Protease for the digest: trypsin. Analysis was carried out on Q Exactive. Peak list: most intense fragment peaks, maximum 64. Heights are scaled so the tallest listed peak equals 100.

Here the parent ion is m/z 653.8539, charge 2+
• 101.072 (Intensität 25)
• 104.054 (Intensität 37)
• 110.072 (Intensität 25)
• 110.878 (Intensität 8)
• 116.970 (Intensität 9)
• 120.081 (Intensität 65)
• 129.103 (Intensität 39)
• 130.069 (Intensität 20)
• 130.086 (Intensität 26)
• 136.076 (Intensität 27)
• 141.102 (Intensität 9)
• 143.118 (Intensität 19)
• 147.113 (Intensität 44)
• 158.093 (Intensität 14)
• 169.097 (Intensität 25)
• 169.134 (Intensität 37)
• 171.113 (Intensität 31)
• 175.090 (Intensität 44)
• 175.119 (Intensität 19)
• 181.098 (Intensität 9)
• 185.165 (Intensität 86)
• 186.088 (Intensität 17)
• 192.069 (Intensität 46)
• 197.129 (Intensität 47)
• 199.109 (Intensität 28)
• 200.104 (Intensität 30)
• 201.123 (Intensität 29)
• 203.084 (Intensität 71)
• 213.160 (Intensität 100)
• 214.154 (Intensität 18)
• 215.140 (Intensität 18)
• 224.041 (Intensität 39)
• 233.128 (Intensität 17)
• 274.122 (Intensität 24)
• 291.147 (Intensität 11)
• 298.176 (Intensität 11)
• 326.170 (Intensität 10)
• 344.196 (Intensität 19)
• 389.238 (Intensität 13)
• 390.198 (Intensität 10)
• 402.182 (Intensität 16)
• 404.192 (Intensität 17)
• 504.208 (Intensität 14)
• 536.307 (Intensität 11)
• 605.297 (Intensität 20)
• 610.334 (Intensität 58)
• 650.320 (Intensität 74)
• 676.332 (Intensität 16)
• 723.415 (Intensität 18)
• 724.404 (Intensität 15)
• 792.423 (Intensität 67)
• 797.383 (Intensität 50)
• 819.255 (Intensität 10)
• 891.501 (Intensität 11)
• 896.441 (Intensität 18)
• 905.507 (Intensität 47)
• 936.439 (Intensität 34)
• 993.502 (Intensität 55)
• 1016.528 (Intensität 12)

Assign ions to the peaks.
- 101.072: Imm-Q
- 120.081: Imm-F
- 129.103: y1-H2O
- 130.086: y1-NH3
- 136.076: Imm-Y
- 147.113: y1
- 185.165: a2
- 213.160: b2
- 298.176: int TPV
- 344.196: int PVF
- 390.198: y3
- 504.208: int PYQD
- 650.320: y5
- 797.383: y6
- 993.502: y8

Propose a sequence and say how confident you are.
VLTPVFPYQDK
Confidence: 99%

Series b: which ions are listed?
b2.

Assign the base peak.
The peak at m/z 213.160 belongs to b2, i.e. the first 2 residues (VL), charge 1+.

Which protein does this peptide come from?
Uncharacterized protein YwjB (ywjB, P45862), residues 60 to 70.